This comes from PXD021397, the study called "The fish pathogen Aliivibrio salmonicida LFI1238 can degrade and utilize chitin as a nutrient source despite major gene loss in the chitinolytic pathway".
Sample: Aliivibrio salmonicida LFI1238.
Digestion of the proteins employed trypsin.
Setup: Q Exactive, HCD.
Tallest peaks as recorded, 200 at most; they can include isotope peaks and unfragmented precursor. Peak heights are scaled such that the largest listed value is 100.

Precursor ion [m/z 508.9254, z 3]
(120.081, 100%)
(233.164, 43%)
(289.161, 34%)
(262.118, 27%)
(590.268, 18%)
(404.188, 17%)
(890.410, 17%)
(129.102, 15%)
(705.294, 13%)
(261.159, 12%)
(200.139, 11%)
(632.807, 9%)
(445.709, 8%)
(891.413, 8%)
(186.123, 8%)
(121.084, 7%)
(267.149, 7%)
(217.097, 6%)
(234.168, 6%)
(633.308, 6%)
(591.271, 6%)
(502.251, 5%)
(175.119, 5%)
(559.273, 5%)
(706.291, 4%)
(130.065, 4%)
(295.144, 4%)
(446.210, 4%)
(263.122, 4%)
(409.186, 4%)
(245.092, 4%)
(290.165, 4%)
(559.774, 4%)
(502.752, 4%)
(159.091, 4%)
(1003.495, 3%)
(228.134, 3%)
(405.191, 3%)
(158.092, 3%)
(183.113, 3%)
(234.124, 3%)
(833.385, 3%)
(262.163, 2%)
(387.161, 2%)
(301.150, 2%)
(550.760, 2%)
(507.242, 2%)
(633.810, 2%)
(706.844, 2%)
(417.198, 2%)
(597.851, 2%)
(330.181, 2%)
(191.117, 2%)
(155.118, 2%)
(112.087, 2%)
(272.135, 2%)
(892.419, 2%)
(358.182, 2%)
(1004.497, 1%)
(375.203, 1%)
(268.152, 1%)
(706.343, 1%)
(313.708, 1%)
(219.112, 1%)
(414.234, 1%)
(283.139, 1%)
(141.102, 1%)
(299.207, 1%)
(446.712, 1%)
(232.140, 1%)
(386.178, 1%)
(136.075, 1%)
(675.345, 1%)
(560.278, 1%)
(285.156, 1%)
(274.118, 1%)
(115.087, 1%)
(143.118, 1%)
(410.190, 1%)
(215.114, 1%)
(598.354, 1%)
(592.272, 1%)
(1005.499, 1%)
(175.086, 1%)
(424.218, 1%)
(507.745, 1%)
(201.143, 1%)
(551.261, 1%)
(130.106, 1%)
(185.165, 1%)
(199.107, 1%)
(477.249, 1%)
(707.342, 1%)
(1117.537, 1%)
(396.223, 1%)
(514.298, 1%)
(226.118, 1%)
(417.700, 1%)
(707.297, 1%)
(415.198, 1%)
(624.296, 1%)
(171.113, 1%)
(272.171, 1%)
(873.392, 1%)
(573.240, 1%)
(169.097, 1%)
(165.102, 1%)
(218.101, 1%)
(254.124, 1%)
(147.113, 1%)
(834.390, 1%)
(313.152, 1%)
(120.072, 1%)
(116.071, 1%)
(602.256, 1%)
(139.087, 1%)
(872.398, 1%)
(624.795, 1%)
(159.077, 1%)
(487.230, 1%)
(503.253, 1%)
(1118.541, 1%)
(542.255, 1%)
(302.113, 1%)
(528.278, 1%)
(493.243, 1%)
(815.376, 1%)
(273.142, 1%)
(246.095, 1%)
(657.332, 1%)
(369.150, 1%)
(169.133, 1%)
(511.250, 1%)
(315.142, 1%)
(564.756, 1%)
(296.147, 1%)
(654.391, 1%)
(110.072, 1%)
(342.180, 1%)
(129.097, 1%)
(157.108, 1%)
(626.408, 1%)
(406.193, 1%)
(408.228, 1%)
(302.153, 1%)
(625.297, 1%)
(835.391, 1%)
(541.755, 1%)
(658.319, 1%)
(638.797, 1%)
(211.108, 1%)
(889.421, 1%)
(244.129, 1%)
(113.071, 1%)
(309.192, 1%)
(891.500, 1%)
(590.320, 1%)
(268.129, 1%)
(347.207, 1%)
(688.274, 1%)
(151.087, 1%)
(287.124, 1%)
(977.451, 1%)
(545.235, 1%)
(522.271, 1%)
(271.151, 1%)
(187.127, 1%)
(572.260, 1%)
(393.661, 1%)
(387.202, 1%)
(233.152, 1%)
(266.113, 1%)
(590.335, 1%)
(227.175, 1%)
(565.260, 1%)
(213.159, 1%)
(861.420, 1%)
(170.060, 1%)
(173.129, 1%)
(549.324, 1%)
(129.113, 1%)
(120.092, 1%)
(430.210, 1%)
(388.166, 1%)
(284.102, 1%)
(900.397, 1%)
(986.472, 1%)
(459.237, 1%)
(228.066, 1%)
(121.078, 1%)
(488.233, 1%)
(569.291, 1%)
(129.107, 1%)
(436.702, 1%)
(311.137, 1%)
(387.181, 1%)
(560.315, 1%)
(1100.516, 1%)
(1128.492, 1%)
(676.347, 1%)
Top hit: LFFNIGKDWN[Deamidated]GGR, 0.99
Monoisotopic mass: 1523.7521 Da; Precursor mass error: +1.5 ppm; Matched intensity: 85%; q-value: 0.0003; Source protein: Extracellular protein (VSAL_II0252, B6EQM9); Species: Aliivibrio salmonicida; Observed mass: 1523.754 Da; Order not shown by the fragments: none
Fragment ions:
120.081 Imm-F
233.164 a2
289.161 y3
262.118 internal-FN
590.268 y5
404.188 y4
890.410 y8
705.294 y6
261.159 b2
200.139 internal-NI-CO
632.807 y11^2
445.709 y8^2
891.413 y8 iso1
186.123 internal-GK
121.084 Imm-F iso1
267.149 internal-FF-CO
234.168 a2 iso1
633.308 y11^2 iso1
591.271 y5 iso1
502.251 y9^2
175.119 y1
559.273 y10^2
706.291 y6 iso1
295.144 internal-FF
446.210 y8^2 iso1
263.122 internal-FN iso1
409.186 internal-FFN
290.165 y3 iso1
559.774 y10^2 iso1
502.752 y9^2 iso1
159.091 Imm-W
1003.495 y9
228.134 internal-NI
405.191 y4 iso1
158.092 y1-NH3
234.124 internal-FN-CO
833.385 y7
262.163 b2 iso1
387.161 y4-NH3
301.150 internal-GKD
550.760 y10-NH3^2
633.810 y11^2 iso2
706.844 y12^2 iso1
417.198 y7^2
112.087 Imm-R-NH3
272.135 y3-NH3
892.419 y8 iso2
1004.497 y9 iso1
375.203 internal-FNI
268.152 internal-FF-CO iso1
706.343 y12^2
414.234 internal-IGKD
299.207 internal-IGK
446.712 y8^2 iso2
232.140 y2
386.178 y4-H2O
675.345 b6-NH3
560.278 y10^2 iso2
285.156 internal-NIG
274.118 internal-DW-CO
143.118 internal-IG-CO
410.190 internal-FFN iso1
215.114 y2-NH3
592.272 y5 iso2
1005.499 y9 iso2
201.143 internal-NI-CO iso1
551.261 y10-NH3^2 iso1
707.342 y12^2 iso2
1117.537 y10
417.700 y7^2 iso1
707.297 y6 iso2
624.296 y11-NH3^2
171.113 internal-IG
873.392 y8-NH3
573.240 y5-NH3
834.390 y7 iso1
872.398 y8-H2O
624.795 y11-NH3^2 iso1
487.230 internal-GKDW
503.253 y9^2 iso2
1118.541 y10 iso1
302.113 internal-DW
493.243 y9-H2O^2
815.376 y7-H2O
273.142 y3-NH3 iso1
296.147 internal-FF iso1
157.108 y1-H2O
406.193 y4 iso2
408.228 b3
302.153 internal-GKD iso1
625.297 y11-NH3^2 iso2
835.391 y7 iso2
638.797 b11-NH3^2
244.129 internal-KD
688.274 y6-NH3
287.124 y5-NH3^2
545.235 internal-KDWN[Deamidated]
522.271 b4
271.151 y3-H2O
187.127 internal-GK iso1
129.113 Imm-R
430.210 internal-KDW
388.166 y4-NH3 iso1
986.472 y9-NH3
488.233 internal-GKDW iso1
436.702 y8-H2O^2
387.181 y4-H2O iso1
1100.516 y10-NH3
676.347 b6-NH3 iso1